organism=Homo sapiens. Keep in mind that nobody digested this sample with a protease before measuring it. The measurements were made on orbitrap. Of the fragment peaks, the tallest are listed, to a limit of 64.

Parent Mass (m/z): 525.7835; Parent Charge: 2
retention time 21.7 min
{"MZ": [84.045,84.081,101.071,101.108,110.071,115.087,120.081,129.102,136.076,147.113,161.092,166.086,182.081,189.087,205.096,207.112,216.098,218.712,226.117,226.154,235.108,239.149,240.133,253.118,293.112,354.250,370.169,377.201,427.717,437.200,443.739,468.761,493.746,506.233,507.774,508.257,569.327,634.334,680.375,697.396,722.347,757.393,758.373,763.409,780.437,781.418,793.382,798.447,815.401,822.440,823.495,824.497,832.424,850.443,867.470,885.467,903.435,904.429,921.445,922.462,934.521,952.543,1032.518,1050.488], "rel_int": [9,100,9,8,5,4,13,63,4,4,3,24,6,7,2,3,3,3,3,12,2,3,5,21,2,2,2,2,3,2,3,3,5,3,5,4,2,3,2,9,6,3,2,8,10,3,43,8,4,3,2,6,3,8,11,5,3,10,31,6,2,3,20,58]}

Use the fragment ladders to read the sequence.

With a charge of 2+, the precursor at m/z 525.7835 amounts to 1049.552 Da as a neutral molecule.

Beginning at water plus a proton (19.018), read the y ions from the C-terminus:
y1 166.086: +147.068 = F
y2 253.118: +87.032 = S
y? 922.462: +669.344 = a stretch that the mass alone does not identify
Gap from the last y ion to MH+: 128.10 = K

The b ions, taken from the N-terminus, build up from a proton (1.007):
b2 226.154: +225.147 = a gap (could be K + P, in either order)
b3 354.250: +128.096 = K
b? 697.396: +343.146 = a stretch that the mass alone does not identify
b? 798.447: +101.051 = T
Step from the last b ion to MH+ less water: 234.10 = a gap (could be A + Y, or F + S, or H + P, in either order)

b 226.154 plus y 922.462 differs from the neutral mass plus two protons by 97.05 = P

Together the steps give KPK[343.146 Da]TSF, with each open stretch written as its mass.

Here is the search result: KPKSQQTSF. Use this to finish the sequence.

SQQ accounts for the 343.146 gap (calc. 343.149).
Total: 1049.551 Da calculated, 1049.552 Da from the precursor.

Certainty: 99%
Identified fragments: 84.081 (imm. K-NH3); 166.086 (y1); 253.118 (y2); 120.081 (imm. F); 226.154 (b2); 867.470 (b8-H2O); 780.437 (b7-H2O); 697.396 (b6); 101.071 (imm. Q); 84.045 (imm. Q-NH3); 101.108 (a1); 798.447 (b7); 922.462 (y8); 781.418 (b7-NH3); 680.375 (b6-NH3); 235.108 (y2-H2O); 354.250 (b3)